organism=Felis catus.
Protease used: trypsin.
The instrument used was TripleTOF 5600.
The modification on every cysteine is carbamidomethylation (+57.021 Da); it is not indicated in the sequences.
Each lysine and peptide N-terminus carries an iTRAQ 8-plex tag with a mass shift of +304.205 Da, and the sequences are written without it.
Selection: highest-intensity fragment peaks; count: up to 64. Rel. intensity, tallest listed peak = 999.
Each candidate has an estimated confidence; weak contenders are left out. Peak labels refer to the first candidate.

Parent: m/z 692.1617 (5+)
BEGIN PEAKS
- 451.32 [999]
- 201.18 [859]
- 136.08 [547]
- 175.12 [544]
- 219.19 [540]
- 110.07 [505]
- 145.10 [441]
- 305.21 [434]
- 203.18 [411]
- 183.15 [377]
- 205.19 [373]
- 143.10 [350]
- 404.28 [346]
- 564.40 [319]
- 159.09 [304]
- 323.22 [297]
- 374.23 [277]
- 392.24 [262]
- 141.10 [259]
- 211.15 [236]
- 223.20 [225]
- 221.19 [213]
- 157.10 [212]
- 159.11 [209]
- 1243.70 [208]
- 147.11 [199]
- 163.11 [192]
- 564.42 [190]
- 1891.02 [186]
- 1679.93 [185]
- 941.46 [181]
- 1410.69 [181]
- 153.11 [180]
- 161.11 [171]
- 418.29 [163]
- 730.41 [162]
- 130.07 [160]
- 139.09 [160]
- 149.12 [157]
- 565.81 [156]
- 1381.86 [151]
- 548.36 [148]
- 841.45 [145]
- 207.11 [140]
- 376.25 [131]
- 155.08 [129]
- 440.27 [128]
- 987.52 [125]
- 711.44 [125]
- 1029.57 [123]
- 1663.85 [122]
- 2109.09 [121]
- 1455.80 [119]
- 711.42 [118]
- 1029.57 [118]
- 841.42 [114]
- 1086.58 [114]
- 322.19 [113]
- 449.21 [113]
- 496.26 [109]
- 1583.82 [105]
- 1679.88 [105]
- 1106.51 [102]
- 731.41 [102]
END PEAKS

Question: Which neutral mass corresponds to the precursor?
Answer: 3455.772 Da, where the mass equals 5 times (m/z − 1.00728).

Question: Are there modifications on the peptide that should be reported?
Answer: No, nothing to report.

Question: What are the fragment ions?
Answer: 175.12 is y(1) +R, 322.19 is y(2) +F, 548.36 is y(4) +II, 711.42 is y(5) +Y, 987.52 is y(7) +FE, 1086.58 is y(8) +V, 496.26 is y(11)+++ +RDE, 1583.82 is y(12) +P, 1891.02 is y(15) +PIP, 392.24 is b(1) +S, 941.46 is b(6), 1410.69 is b(10), 1663.85 is b(12) +RP, 2109.09 is b(16)-H2O, 136.08 is immonium Y, 305.21 is whole tag

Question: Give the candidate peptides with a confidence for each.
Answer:
  SFGTEDRPTDRPIPPRDEVFEYIIFR	secure